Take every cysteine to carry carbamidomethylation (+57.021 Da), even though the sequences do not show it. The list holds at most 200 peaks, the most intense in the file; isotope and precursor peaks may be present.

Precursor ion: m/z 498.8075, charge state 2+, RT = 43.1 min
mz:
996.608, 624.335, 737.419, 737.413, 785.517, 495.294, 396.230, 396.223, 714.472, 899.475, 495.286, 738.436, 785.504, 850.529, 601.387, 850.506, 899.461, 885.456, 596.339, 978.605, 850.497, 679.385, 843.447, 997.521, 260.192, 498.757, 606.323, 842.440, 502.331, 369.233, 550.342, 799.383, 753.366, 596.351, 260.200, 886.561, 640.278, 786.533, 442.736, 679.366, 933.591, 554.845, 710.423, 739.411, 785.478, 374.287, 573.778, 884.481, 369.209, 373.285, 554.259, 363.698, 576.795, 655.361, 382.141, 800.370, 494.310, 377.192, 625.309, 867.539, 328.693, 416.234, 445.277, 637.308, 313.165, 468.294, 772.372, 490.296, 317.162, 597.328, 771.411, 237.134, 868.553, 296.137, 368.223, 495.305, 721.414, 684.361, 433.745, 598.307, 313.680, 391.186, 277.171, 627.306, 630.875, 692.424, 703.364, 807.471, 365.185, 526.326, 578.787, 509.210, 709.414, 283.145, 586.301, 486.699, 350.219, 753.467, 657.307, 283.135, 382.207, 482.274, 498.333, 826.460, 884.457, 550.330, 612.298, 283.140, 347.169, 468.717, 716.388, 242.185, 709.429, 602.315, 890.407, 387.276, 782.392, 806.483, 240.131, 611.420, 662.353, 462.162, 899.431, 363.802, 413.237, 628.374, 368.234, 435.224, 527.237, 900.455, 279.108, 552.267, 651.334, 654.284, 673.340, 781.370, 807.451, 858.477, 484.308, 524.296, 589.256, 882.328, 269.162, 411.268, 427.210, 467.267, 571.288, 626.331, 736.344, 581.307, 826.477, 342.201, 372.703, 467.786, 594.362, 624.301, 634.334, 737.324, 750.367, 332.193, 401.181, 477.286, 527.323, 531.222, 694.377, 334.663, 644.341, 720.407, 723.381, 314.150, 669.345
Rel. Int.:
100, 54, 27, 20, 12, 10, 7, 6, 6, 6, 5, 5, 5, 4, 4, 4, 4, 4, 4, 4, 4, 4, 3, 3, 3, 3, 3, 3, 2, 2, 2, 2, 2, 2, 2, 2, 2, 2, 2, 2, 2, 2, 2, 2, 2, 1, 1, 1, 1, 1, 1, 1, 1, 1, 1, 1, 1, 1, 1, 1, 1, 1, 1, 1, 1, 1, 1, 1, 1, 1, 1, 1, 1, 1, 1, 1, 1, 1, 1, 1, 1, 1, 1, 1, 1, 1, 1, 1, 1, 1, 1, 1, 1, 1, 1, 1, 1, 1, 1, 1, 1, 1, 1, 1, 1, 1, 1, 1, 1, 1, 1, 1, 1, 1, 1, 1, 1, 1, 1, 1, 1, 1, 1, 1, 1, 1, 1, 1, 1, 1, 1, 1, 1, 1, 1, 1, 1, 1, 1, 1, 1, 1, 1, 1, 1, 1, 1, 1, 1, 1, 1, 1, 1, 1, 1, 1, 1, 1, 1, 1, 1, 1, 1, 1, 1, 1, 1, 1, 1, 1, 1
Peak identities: y2 +IK (260.200), y3 +L (373.285), y4 +E (502.331), y6 +RK (786.533), b4 (495.305), b5 +E (624.335), b6 +L (737.419), b7 +I (850.506), y4-H2O (484.308), b6-NH3 (720.407), a5 (596.351), precursor-NH3 2+ (490.296)
Likeliest peptide: (-17.03)-QVRKELIK (favoured, 65%)
Precursor neutral mass: 995.600 Da

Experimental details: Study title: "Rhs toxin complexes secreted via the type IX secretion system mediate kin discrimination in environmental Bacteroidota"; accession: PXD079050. This one is from Chryseobacterium nematophagum. Experimental condition: material: culture supernatant (secreted proteins); genotype: wild type; time: overnight culture; extract: TCA precipitation. Protease used: trypsin. Note that the instrument was timsTOF HT.